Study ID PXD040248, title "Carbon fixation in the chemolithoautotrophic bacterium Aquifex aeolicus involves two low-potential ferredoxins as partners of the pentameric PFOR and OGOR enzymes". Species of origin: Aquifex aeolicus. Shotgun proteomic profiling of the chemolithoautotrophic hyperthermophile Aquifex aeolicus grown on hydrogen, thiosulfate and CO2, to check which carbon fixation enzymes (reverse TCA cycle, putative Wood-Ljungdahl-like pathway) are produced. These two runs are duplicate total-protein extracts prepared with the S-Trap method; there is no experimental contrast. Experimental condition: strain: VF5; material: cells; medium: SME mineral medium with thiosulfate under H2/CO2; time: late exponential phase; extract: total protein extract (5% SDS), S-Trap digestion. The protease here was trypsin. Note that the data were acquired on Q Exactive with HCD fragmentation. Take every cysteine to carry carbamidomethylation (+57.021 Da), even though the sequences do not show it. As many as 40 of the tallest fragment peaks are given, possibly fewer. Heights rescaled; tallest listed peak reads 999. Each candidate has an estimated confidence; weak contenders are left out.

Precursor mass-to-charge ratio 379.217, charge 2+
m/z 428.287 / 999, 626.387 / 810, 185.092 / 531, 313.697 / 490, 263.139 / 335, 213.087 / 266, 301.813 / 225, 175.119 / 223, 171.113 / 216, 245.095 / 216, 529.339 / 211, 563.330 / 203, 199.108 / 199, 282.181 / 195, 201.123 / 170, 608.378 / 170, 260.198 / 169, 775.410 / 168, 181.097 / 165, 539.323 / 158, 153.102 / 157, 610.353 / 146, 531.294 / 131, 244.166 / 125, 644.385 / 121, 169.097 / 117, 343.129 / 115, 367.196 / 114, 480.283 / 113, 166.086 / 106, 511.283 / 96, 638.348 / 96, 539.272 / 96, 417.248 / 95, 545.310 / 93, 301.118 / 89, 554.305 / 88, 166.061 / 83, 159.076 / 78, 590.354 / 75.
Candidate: MPTPALK
Assignment confidence: 98%
Competing matches: none
PTMs: none
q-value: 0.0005
Species: Aquifex aeolicus
Precursor neutral mass: 756.419 Da
Order taken from the database: P4-A5, L6-K7
Marked peaks:
  428.29 y_4
  626.39 y_6
  313.70 y_6^2
  529.34 y_5
  282.18 PAL internal
  608.38 y_6-18
  260.20 y_2
  367.20 PTPA internal
  480.28 PTPAL internal